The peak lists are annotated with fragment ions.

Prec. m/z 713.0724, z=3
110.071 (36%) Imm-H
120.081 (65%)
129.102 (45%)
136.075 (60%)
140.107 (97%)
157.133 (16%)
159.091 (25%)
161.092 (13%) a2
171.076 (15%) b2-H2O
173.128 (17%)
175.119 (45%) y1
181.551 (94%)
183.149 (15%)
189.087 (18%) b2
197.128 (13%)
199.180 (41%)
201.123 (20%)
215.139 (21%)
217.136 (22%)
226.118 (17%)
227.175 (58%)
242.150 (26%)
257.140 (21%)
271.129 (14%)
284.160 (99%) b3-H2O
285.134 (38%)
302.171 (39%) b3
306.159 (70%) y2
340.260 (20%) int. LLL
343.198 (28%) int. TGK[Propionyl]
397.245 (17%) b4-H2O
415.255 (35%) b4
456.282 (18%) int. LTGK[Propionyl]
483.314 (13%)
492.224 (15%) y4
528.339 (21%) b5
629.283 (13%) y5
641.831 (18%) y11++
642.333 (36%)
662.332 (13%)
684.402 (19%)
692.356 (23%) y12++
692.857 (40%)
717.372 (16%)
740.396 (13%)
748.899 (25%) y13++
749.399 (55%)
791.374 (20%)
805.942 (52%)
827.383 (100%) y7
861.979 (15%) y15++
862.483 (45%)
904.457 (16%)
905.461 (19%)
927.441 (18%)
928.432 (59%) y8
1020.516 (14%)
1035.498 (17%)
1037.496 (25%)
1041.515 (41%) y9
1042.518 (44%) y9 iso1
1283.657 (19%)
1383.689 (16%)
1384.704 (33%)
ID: STLLLLLTGK[Propionyl]LTPTHGEMR [probable]
Calculated mass: 2136.1977 Da; Error: -1.1 ppm; Matched intensity: 40%; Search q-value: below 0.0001; From protein: ATP-binding cassette sub-family F member 1 (ABCF1, Q8NE71); Protein positions: 665-683; Precursor neutral mass: 2136.195 Da

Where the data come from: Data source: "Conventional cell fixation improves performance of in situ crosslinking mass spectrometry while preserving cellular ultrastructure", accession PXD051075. The study's record names Escherichia coli and Homo sapiens. Conditions of this sample: strain: A549; material: cells; treatment: 4% formaldehyde fixation; dose: 1 mM labeling reagent; time: 30 min labeling; medium: Ham's F-12K with 10% FBS. Protein cleavage by trypsin. Note that the data were acquired on Orbitrap Eclipse with HCD fragmentation.